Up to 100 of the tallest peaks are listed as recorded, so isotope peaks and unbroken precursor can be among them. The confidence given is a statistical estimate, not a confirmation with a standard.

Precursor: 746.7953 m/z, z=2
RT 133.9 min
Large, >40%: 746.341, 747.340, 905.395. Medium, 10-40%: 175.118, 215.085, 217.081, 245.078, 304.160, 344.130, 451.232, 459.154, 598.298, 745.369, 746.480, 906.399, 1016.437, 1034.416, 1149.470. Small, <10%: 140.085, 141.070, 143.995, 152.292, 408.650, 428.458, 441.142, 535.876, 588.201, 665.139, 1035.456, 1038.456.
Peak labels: y1 = 175.118, a2 = 215.085, int. TD = 217.081, int. DE = 245.078, y2 = 304.160, b3 = 344.130, b4-H2O = 441.142, y3 = 451.232, b4 = 459.154, b5 = 588.201, y4 = 598.298, y6 = 905.395, y6+i = 906.399, y7-H2O = 1016.437, y8 = 1149.470
Top candidate: C[+39.9949]VTDEC[+57.0215]FFFER (70%)
Measured neutral mass: 1491.576 Da

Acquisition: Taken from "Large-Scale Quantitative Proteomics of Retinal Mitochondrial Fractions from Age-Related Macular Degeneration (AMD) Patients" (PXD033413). Organism of origin: Homo sapiens. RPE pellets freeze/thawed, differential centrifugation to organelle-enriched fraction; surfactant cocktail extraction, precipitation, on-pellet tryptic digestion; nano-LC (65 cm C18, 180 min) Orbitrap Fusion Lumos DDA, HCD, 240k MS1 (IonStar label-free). Experimental condition: material: retinal pigment epithelium, organelle-enriched fraction; clinical group: no AMD (Minnesota Grading System stage 1). Protein cleavage by trypsin. The mass spectrometer used for acquisition was Orbitrap Fusion Lumos.